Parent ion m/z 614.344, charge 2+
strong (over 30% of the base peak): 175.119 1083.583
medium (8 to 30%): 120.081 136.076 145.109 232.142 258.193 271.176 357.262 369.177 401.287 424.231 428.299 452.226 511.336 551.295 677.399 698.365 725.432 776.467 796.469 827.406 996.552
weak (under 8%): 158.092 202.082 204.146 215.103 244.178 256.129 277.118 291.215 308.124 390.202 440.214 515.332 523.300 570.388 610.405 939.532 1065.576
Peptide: (itraq4)-SGYVFELLR
Est. probability: 99%
Formula: C55[13C]3H90N13[15N]O15; Monoisotopic mass: 1226.6781 Da; Bond coverage: 7 of 8; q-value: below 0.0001; Source protein: Histidine-rich glycoprotein (Hrg, Q9ESB3); Residues: 44-52; Taxon: Mus musculus; Residues whose order the peaks leave open: none
Assigned peaks: 120.081 F immonium, 136.076 Y immonium, 145.109 tag ion, 158.092 y1-NH3, 175.119 y1, 204.146 a1, 232.142 b1, 271.176 y2-NH3, 277.118 int(FE), 390.202 int(FEL), 401.287 y3, 424.231 a3, 452.226 b3, 523.300 a4, 551.295 b4, 677.399 y5, 698.365 b5, 776.467 y6, 827.406 b6, 939.532 y7, 996.552 y8

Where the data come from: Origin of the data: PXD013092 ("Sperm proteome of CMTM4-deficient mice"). Sample: Mus musculus. Conditions of this sample: material: sperm; itraq mix: Cmtm4 knockout and wild type. The proteins had been digested by trypsin. Source instrument: Q Exactive.